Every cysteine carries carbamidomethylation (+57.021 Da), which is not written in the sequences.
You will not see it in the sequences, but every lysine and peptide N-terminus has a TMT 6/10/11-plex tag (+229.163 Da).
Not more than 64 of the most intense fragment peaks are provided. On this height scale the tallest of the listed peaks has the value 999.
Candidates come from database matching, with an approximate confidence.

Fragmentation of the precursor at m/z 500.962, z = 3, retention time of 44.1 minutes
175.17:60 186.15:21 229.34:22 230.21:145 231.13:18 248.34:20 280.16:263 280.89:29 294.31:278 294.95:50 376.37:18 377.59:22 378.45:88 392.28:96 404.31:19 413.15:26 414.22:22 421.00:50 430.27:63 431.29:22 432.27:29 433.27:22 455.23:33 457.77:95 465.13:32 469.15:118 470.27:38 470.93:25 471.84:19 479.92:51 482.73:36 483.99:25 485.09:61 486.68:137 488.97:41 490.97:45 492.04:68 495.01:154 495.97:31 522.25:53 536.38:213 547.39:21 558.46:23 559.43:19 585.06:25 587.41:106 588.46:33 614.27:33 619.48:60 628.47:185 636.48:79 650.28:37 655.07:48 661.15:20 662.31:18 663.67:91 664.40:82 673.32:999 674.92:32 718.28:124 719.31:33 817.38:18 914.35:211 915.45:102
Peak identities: 175.17 (y1 +R) | 430.27 (y4 +PSA) | 718.28 (y7 +GCA) | 817.38 (y8 +V) | 914.35 (y9 +P) | 457.77 (y9++) | 587.41 (b1 +K) | 294.31 (b1++) | 392.28 (b3++ +PV) | 536.38 (b6++ +GCA) | 628.47 (b8++ +PS) | 663.67 (b9++ +A) | 413.15 (y4-NH3) | 495.01 (precursor-H2O+++) | 431.29 (y4 isotope) | 588.46 (b1 isotope) | 719.31 (y7 isotope) | 915.45 (y9 isotope)
Proposed sequence: KPVGCAPSAR
Chance of being right: 99%
Chemical formula: C59[13C]8H115N17[15N]2O17S
Monoisotopic mass: 1499.8648 Da
Matched intensity: 38%
Bonds covered: 6 of 9
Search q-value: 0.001
Organism: Paratrimastix pyriformis
Precursor neutral mass: 1499.864 Da
Order not shown by the fragments: G4-A6, P7-S8

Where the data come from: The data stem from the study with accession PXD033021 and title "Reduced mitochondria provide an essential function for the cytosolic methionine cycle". Material from Paratrimastix pyriformis was analysed. Sample conditions: material: cells; tmt channels: differential centrifugation subcellular fractions (LOPIT). The protease here was trypsin. The mass spectrometer used was Orbitrap Fusion, with CID as the fragmentation method. Fragments were measured at unit resolution, so match them within 0.5 m/z.